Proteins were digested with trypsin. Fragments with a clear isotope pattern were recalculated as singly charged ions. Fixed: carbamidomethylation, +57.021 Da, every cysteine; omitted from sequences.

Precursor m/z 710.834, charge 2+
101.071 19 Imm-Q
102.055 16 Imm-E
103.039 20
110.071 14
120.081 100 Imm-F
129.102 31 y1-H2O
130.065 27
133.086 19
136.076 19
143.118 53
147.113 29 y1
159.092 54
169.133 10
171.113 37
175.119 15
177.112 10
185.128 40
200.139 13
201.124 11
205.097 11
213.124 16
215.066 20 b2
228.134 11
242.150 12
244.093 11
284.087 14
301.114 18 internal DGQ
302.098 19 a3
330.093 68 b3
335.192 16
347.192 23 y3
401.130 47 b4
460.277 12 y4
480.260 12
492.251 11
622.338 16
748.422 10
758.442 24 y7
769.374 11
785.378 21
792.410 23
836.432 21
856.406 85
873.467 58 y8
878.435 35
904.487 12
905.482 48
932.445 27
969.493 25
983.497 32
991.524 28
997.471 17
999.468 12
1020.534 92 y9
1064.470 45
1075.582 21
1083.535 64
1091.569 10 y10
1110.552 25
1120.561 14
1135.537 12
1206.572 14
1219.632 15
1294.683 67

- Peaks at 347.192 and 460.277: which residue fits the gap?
  The separation is 113.085, consistent with leucine or isoleucine (L/I) at residue mass 113.084.

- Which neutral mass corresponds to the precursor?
  Neutral mass = 2 × (m/z − 1.00728) = 1419.653 Da.

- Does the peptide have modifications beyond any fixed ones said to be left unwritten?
  Yes: acetylation on the N-terminus.

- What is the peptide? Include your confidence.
  [Acetyl]-GDDAFDGQLLAEK (99%)

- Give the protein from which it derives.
  Regulation of nuclear pre-mRNA domain-containing protein 1B-like (LOC104221739, A0A1U7W930, Nicotiana sylvestris), residues 2 to 14 (other genes whose proteins hold it: 2).